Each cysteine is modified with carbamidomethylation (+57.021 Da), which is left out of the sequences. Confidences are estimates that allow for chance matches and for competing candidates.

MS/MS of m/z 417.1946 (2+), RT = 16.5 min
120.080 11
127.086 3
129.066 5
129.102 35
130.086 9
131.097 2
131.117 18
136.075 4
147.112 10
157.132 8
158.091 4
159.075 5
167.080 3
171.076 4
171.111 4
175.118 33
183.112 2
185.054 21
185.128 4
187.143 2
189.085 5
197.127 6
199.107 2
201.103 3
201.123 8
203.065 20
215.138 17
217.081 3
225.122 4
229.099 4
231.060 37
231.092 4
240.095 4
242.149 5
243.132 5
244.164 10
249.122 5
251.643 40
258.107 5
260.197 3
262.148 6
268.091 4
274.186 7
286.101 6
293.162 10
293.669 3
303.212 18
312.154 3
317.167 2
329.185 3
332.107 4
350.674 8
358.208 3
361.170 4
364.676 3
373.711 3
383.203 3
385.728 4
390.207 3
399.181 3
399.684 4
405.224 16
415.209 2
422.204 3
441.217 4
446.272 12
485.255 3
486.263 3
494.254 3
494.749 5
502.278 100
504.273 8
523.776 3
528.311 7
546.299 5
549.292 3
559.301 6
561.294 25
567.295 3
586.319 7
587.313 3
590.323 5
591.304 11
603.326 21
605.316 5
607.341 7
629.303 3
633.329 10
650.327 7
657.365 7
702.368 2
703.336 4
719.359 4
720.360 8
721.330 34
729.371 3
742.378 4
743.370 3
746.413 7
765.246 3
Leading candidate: DDTPMVR
Confidence: good, 95%
Alternative assignments: none
PTMs: none | Calculated mass: 832.3749 Da | Error: -0.3 ppm | Matched intensity: 36% | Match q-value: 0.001 | Observed mass: 832.375 Da | Order taken from the database: none
Fragment annotation: 158.091 = y1-NH3, 175.118 = y1, 203.065 = a2, 231.060 = b2, 243.132 = y4-NH3++, 251.643 = y4++, 274.186 = y2, 293.162 = y5-H2O++, 332.107 = b3, 350.674 = y6-H2O++, 405.224 = y3, 485.255 = y4-NH3, 502.278 = y4, 603.326 = y5

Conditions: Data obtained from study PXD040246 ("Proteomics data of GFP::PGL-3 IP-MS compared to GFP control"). The analysed material came from Caenorhabditis elegans. Sample conditions: material: embryos; treatment: heat stress (26 °C); extract: GFP-Trap immunoprecipitation. Proteolysis was carried out with trypsin. MS/MS on Orbitrap Exploris 480, fragmentation by HCD.